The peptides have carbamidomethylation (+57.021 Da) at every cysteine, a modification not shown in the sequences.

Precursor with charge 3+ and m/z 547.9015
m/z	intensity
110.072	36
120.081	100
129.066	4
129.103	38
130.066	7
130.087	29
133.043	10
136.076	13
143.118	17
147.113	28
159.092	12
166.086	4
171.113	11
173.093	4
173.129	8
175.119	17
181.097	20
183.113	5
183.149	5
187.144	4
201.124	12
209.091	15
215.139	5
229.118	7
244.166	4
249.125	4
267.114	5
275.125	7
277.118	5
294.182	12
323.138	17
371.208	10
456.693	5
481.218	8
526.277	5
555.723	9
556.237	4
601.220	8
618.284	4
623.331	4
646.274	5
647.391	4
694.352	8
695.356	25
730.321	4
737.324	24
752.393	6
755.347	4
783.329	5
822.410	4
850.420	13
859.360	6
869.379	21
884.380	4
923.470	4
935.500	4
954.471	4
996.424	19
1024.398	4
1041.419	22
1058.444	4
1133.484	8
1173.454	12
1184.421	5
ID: (pyro)-QPNWHHEECFFK
How sure: 0.99
Close rivals: none close
Modified residues: cyclisation to pyroglutamate on the N-terminus
Formula: C76H96N20O20S
Theoretical neutral mass: 1640.6830 Da
Intensity explained: 56%
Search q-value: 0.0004
Precursor neutral mass: 1640.683 Da
Peak annotations: 110.072: immonium H, 120.081: immonium F, 129.103: y1-H2O, 130.087: y1-NH3, 133.043: immonium C(cam), 147.113: y1, 159.092: immonium W, 181.097: a2, 209.091: b2, 275.125: internal HH, 294.182: y2, 323.138: b3, 456.693: b7++, 601.220: b9++, 646.274: b5, 730.321: y5, 783.329: b6, 859.360: y6, 996.424: y7, 1024.398: b8-NH3, 1041.419: b8, 1133.484: y8, 1184.421: b9-NH3

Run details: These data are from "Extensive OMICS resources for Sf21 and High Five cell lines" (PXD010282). Species listed for the study: Spodoptera frugiperda and Trichoplusia ni. Recorded for this sample: strain: Sf21; material: cells; extract: tryptic peptides, high pH reversed-phase prefractionated; method: MaxQuant Andromeda peak list, HCD FTMS. Enzyme: trypsin. These are deconvoluted peaks, so an ion of higher charge, the precursor included, can appear at its 1+ m/z.